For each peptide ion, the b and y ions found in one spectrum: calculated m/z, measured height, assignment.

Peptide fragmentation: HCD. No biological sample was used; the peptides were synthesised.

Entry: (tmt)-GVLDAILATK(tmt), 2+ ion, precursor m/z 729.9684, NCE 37
287.192=0.29 [b1] 376.276=0.46 [y1] 386.260=0.49 [b2] 477.323=0.41 [y2]
499.344=0.23 [b3] 548.361=0.46 [y3] 614.371=1.00 [b4] 661.445=0.45 [y4]
685.408=0.55 [b5] 774.529=0.18 [y5] 798.492=0.51 [b6] 845.566=0.39 [y6]
911.576=0.29 [b7] 960.593=0.18 [y7] 982.613=0.18 [b8] 1073.677=0.13 [y8]
1083.661=0.07 [b9] 1172.745=0.02 [y9]

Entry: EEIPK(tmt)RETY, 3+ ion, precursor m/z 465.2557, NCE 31
182.081=0.04 [y1] 259.092=0.05 [b2] 463.269=0.05 [y5++] 511.795=1.00 [y6++]
568.337=0.13 [y7++] 632.859=0.03 [y8++]

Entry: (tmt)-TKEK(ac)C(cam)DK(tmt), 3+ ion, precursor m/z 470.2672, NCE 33
326.170=0.15 [y3++] 376.276=0.45 [y1] 379.734=0.14 [b4++] 411.223=0.21 [y4++]
459.313=0.51 [b2] 459.749=0.02 [b5++] 475.744=0.02 [y5++] 491.303=0.69 [y2]
517.263=0.01 [b6++] 588.355=0.29 [b3] 651.333=1.00 [y3] 758.461=0.10 [b4]
821.439=0.05 [y4]

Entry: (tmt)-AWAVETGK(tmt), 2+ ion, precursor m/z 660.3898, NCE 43
301.207=1.00 [b1] 376.276=0.24 [y1] 433.297=0.26 [y2] 487.287=0.53 [b2]
534.345=0.34 [y3] 558.324=0.59 [b3] 657.392=0.22 [b4] 663.387=0.24 [y4]
762.456=0.14 [y5] 786.435=0.16 [b5] 833.493=0.13 [y6] 887.482=0.04 [b6]
944.504=0.01 [b7] 1019.572=0.07 [y7]

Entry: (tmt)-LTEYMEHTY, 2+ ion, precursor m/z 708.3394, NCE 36
182.081=0.06 [y1] 283.129=0.08 [y2] 343.254=0.14 [b1] 420.188=0.08 [y3]
444.302=0.09 [b2] 549.230=0.01 [y4] 567.279=0.20 [b7++] 573.345=0.52 [b3]
617.802=0.12 [b8++] 736.408=0.83 [b4] 867.448=0.64 [b5] 996.491=1.00 [b6]
1133.550=0.01 [b7]

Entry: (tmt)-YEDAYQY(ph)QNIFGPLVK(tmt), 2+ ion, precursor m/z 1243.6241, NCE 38
376.276=0.88 [y1] 393.234=0.22 [b1] 475.344=0.33 [y2] 522.276=0.23 [b2]
588.428=0.04 [y3] 637.303=1.00 [b3] 685.481=0.42 [y4] 708.340=0.40 [b4]
742.502=0.60 [y5] 871.404=0.29 [b5] 889.571=0.35 [y6] 999.462=0.25 [b6]
1002.655=0.07 [y7] 1116.698=0.06 [y8] 1242.492=0.10 [b7] 1370.550=0.05 [b8]
1484.593=0.10 [b9] 1487.786=0.01 [y10] 1597.677=0.05 [b10] 1744.746=0.01 [b11]
1801.767=0.01 [b12]

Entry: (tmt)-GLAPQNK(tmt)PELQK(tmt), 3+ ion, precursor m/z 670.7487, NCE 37
287.192=0.23 [b1] 376.276=0.39 [y1] 400.276=0.55 [b2] 422.260=0.05 [y5++]
471.313=1.00 [b3] 504.334=0.24 [y2] 584.366=0.88 [b7++] 600.889=0.18 [y6++]
617.418=0.32 [y3] 632.893=0.02 [b8++] 657.911=0.19 [y7++] 696.424=0.13 [b5]
697.414=0.44 [b9++] 721.940=0.05 [y8++] 746.461=0.09 [y4] 753.956=0.08 [b10++]
770.467=0.78 [y9++] 805.985=0.25 [y10++] 810.467=0.12 [b6] 817.985=0.15 [b11++]
843.514=0.99 [y5] 862.527=0.07 [y11++] 1167.725=0.05 [b7] 1200.772=0.03 [y6]

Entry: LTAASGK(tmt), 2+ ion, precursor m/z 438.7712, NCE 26
215.139=0.35 [b2] 286.176=0.10 [b3] 296.187=0.06 [y4++] 331.705=0.05 [y5++]
357.213=0.12 [b4] 376.276=0.13 [y1] 382.229=0.09 [y6++] 433.297=0.64 [y2]
444.245=0.07 [b5] 520.329=1.00 [y3] 591.366=0.55 [y4] 662.403=0.72 [y5]
763.451=0.04 [y6]